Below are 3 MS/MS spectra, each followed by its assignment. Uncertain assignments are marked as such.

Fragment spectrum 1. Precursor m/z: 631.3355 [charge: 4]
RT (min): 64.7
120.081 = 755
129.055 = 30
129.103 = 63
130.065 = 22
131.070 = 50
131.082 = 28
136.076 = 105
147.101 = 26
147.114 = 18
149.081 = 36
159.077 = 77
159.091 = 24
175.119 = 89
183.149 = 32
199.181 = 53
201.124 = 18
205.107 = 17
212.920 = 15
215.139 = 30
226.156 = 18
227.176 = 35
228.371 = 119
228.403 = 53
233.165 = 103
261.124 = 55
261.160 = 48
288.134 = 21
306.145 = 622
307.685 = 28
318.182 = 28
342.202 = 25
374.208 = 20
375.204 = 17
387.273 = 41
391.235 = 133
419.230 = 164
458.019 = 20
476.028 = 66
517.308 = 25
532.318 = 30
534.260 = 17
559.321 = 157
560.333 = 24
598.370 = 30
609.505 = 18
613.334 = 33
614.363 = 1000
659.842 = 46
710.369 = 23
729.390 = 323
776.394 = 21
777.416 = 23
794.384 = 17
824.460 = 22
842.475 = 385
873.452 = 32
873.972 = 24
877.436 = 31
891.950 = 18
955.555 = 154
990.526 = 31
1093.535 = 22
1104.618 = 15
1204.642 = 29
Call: AGEKGVAYTLLTPKDSNFAGDLVR - 90%
Modifications: none; Explained intensity: 26%; Backbone bonds with an ion: 11 of 23; Measured neutral mass: 2521.313 Da; Order not shown by the fragments: A1-A7, P13-K14, D15-N17, F18-A19, G20-D21, L22-V23
Interpreted peaks: F immonium at 120.08; Y immonium at 136.08; y1+ at 175.12; y3+ at 387.27; y5+ at 559.32; b7+ at 613.33; y12++ at 659.84; y13++ at 710.37; b8+ at 776.39; y7+ at 777.42; b17++ at 873.45; y16++ at 873.97; b9+ at 877.44; b10+ at 990.53; y10+ at 1093.54; b12+ at 1204.64

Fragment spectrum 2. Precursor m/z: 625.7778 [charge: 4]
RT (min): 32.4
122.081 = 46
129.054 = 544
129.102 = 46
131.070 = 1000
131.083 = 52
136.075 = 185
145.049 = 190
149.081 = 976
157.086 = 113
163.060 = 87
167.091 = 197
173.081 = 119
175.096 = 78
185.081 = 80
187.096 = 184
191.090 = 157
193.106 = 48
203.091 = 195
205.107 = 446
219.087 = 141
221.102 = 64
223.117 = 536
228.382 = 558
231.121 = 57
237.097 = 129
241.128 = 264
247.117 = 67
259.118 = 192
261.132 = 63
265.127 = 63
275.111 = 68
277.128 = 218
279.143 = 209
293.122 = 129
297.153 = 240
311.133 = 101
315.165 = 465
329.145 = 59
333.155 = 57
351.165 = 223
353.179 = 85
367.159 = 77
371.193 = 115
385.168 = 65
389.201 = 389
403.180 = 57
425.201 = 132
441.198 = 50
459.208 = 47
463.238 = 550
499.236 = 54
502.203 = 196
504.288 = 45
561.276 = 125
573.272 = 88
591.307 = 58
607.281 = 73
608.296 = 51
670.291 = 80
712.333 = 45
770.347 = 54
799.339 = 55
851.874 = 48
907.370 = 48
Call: HGSYGPAEYDYGHTGYGPSGGSRK - 60%
Measured neutral mass: 2499.082 Da
Interpreted peaks: y1-H2O+ at 129.10; Y immonium at 136.08; a2+ at 167.09; b5+ at 502.20; y5+ at 504.29; b7+ at 670.29; y14++ at 712.33; b8+ at 799.34

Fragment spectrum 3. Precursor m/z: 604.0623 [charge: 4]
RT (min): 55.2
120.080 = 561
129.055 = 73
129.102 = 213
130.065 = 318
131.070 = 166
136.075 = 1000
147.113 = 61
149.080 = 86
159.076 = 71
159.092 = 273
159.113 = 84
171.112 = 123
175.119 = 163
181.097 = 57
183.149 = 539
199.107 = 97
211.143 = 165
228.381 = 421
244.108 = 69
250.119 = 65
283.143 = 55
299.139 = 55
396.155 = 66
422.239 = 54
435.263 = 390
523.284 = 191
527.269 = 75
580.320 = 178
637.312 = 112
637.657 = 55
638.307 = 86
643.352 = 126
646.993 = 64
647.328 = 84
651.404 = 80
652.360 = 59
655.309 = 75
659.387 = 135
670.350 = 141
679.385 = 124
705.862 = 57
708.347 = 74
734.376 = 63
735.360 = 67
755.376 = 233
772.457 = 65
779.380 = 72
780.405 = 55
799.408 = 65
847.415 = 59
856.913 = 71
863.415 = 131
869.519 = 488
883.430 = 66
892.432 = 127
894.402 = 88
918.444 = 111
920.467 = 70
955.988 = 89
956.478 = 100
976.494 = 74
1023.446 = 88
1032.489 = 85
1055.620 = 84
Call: QRQNLDYNYYSVPIQIKDR - 99%
Modifications: none; Explained intensity: 30%; Backbone bonds with an ion: 8 of 18; Measured neutral mass: 2412.220 Da; Order not shown by the fragments: Q1-N4, L5-D6, S11-V12, P13-I14, Q15-D18
Interpreted peaks: Y immonium at 136.08; y1+ at 175.12; y7++ at 435.26; b4+ at 527.27; y5+ at 659.39; b6+ at 755.38; y7+ at 869.52; b7+ at 918.44; b8+ at 1032.49; y9+ at 1055.62

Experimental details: Species in the dataset: Homo sapiens and Mus musculus. The study identifies protein partners of endogenous LINE-1 ORF1p in differentiated dopaminergic neurons (human LUHMES and mouse MN9D) by immunoprecipitation with ORF1p antibodies versus rabbit IgG control, followed by quantitative LC-MS/MS. Protease for the digest: trypsin. Data were collected with HCD fragmentation on Orbitrap Exploris 480.